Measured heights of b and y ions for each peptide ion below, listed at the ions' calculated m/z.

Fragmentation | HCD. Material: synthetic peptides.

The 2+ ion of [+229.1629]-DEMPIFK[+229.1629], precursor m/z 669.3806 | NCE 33
mz: 345.197 | rel: 51 | ion: b1;
mz: 367.244 | rel: 2 | ion: y4(2+);
mz: 376.276 | rel: 46 | ion: y1;
mz: 474.240 | rel: 93 | ion: b2;
mz: 523.344 | rel: 38 | ion: y2;
mz: 605.280 | rel: 91 | ion: b3;
mz: 636.428 | rel: 7 | ion: y3;
mz: 702.333 | rel: 10 | ion: b4;
mz: 733.481 | rel: 100 | ion: y4;
mz: 815.417 | rel: 17 | ion: b5;
mz: 864.521 | rel: 20 | ion: y5;
mz: 962.485 | rel: 9 | ion: b6;
mz: 993.564 | rel: 10 | ion: y6

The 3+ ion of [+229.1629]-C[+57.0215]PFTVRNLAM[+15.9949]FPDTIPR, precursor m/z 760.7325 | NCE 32
mz: 175.119 | rel: 9 | ion: y1;
mz: 272.172 | rel: 15 | ion: y2;
mz: 349.695 | rel: 2 | ion: y6(2+);
mz: 385.256 | rel: 3 | ion: y3;
mz: 390.201 | rel: 35 | ion: b1;
mz: 486.303 | rel: 100 | ion: y4;
mz: 495.773 | rel: 15 | ion: b6(2+);
mz: 552.795 | rel: 4 | ion: b7(2+);
mz: 601.330 | rel: 3 | ion: y5;
mz: 609.337 | rel: 3 | ion: b8(2+);
mz: 634.322 | rel: 3 | ion: b3;
mz: 644.855 | rel: 7 | ion: b9(2+);
mz: 698.383 | rel: 17 | ion: y6;
mz: 718.373 | rel: 11 | ion: b10(2+);
mz: 735.370 | rel: 4 | ion: b4;
mz: 791.907 | rel: 11 | ion: b11(2+);
mz: 834.438 | rel: 5 | ion: b5;
mz: 845.452 | rel: 9 | ion: y7;
mz: 897.947 | rel: 55 | ion: b13(2+);
mz: 945.998 | rel: 19 | ion: y16(2+);
mz: 948.471 | rel: 13 | ion: b14(2+);
mz: 992.487 | rel: 2 | ion: y8;
mz: 1005.013 | rel: 10 | ion: b15(2+);
mz: 1053.539 | rel: 3 | ion: b16(2+);
mz: 1063.524 | rel: 11 | ion: y9

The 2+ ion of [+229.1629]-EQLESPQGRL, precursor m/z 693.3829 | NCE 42
mz: 132.102 | rel: 2 | ion: y1;
mz: 288.203 | rel: 5 | ion: y2;
mz: 345.224 | rel: 9 | ion: y3;
mz: 359.213 | rel: 74 | ion: b1;
mz: 473.283 | rel: 3 | ion: y4;
mz: 487.271 | rel: 82 | ion: b2;
mz: 570.336 | rel: 27 | ion: y5;
mz: 600.355 | rel: 53 | ion: b3;
mz: 627.836 | rel: 18 | ion: b9(2+);
mz: 657.368 | rel: 62 | ion: y6;
mz: 729.398 | rel: 100 | ion: b4;
mz: 786.410 | rel: 27 | ion: y7;
mz: 816.430 | rel: 76 | ion: b5;
mz: 899.495 | rel: 15 | ion: y8;
mz: 1027.553 | rel: 24 | ion: y9;
mz: 1041.541 | rel: 11 | ion: b7

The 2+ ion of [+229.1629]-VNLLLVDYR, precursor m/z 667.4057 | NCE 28
mz: 175.119 | rel: 4 | ion: y1;
mz: 329.239 | rel: 6 | ion: b1;
mz: 338.182 | rel: 100 | ion: y2;
mz: 443.282 | rel: 3 | ion: b2;
mz: 556.366 | rel: 4 | ion: b3;
mz: 665.362 | rel: 1 | ion: y5;
mz: 669.450 | rel: 7 | ion: b4;
mz: 782.534 | rel: 7 | ion: b5;
mz: 881.602 | rel: 4 | ion: b6;
mz: 996.629 | rel: 62 | ion: b7;
mz: 1005.573 | rel: 4 | ion: y8;
mz: 1159.692 | rel: 1 | ion: b8

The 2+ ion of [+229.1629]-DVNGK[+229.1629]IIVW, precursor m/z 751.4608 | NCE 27
mz: 205.097 | rel: 3 | ion: y1;
mz: 304.166 | rel: 2 | ion: y2;
mz: 345.197 | rel: 7 | ion: b1;
mz: 444.266 | rel: 4 | ion: b2;
mz: 486.798 | rel: 6 | ion: b5(2+);
mz: 543.340 | rel: 20 | ion: b6(2+);
mz: 558.308 | rel: 3 | ion: b3;
mz: 599.882 | rel: 68 | ion: b7(2+);
mz: 615.330 | rel: 1 | ion: b4;
mz: 649.416 | rel: 100 | ion: b8(2+);
mz: 944.613 | rel: 3 | ion: y6;
mz: 972.588 | rel: 2 | ion: b5;
mz: 1058.656 | rel: 3 | ion: y7;
mz: 1085.672 | rel: 2 | ion: b6;
mz: 1157.724 | rel: 5 | ion: y8;
mz: 1198.756 | rel: 2 | ion: b7

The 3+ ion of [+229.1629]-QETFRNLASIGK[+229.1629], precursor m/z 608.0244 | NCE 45
mz: 120.081 | rel: 48 | ion: immonium F;
mz: 317.210 | rel: 2 | ion: y4(2+);
mz: 358.229 | rel: 43 | ion: b1;
mz: 376.276 | rel: 31 | ion: y1;
mz: 433.297 | rel: 100 | ion: y2;
mz: 446.248 | rel: 17 | ion: b5(2+);
mz: 487.271 | rel: 57 | ion: b2;
mz: 503.269 | rel: 10 | ion: b6(2+);
mz: 546.381 | rel: 25 | ion: y3;
mz: 559.811 | rel: 4 | ion: b7(2+);
mz: 588.319 | rel: 64 | ion: b3;
mz: 595.330 | rel: 8 | ion: b8(2+);
mz: 617.877 | rel: 2 | ion: y9(2+);
mz: 633.413 | rel: 46 | ion: y4;
mz: 638.846 | rel: 9 | ion: b9(2+);
mz: 668.401 | rel: 4 | ion: y10(2+);
mz: 695.388 | rel: 2 | ion: b10(2+);
mz: 704.450 | rel: 34 | ion: y5;
mz: 732.922 | rel: 10 | ion: y11(2+);
mz: 735.387 | rel: 30 | ion: b4;
mz: 817.534 | rel: 9 | ion: y6;
mz: 891.489 | rel: 3 | ion: b5;
mz: 931.577 | rel: 8 | ion: y7;
mz: 1005.531 | rel: 4 | ion: b6;
mz: 1118.616 | rel: 3 | ion: b7;
mz: 1189.653 | rel: 3 | ion: b8;
mz: 1276.685 | rel: 4 | ion: b9

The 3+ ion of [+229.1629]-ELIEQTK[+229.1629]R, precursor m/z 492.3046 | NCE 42
mz: 175.119 | rel: 77 | ion: y1;
mz: 266.692 | rel: 5 | ion: y2(2+);
mz: 359.213 | rel: 71 | ion: b1;
mz: 381.245 | rel: 30 | ion: y4(2+);
mz: 445.766 | rel: 7 | ion: y5(2+);
mz: 472.297 | rel: 100 | ion: b2;
mz: 502.309 | rel: 10 | ion: y6(2+);
mz: 558.851 | rel: 28 | ion: y7(2+);
mz: 585.381 | rel: 49 | ion: b3;
mz: 714.424 | rel: 31 | ion: b4;
mz: 761.483 | rel: 4 | ion: y4;
mz: 842.482 | rel: 7 | ion: b5;
mz: 890.526 | rel: 9 | ion: y5

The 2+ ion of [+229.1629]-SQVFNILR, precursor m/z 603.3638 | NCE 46
mz: 175.119 | rel: 94 | ion: y1;
mz: 288.203 | rel: 11 | ion: y2;
mz: 317.202 | rel: 26 | ion: b1;
mz: 401.287 | rel: 9 | ion: y3;
mz: 445.261 | rel: 98 | ion: b2;
mz: 515.330 | rel: 7 | ion: y4;
mz: 544.329 | rel: 100 | ion: b3;
mz: 662.398 | rel: 9 | ion: y5;
mz: 691.398 | rel: 50 | ion: b4;
mz: 761.467 | rel: 7 | ion: y6;
mz: 805.441 | rel: 60 | ion: b5;
mz: 889.525 | rel: 4 | ion: y7;
mz: 918.525 | rel: 3 | ion: b6

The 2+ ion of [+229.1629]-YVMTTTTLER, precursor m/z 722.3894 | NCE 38
mz: 175.119 | rel: 100 | ion: y1;
mz: 304.162 | rel: 7 | ion: y2;
mz: 393.234 | rel: 76 | ion: b1;
mz: 492.302 | rel: 50 | ion: b2;
mz: 518.293 | rel: 8 | ion: y4;
mz: 619.341 | rel: 7 | ion: y5;
mz: 623.342 | rel: 34 | ion: b3;
mz: 720.389 | rel: 12 | ion: y6;
mz: 724.390 | rel: 26 | ion: b4;
mz: 821.436 | rel: 18 | ion: y7;
mz: 825.438 | rel: 18 | ion: b5;
mz: 926.485 | rel: 11 | ion: b6;
mz: 952.477 | rel: 23 | ion: y8;
mz: 1027.533 | rel: 14 | ion: b7;
mz: 1051.545 | rel: 40 | ion: y9;
mz: 1269.660 | rel: 10 | ion: b9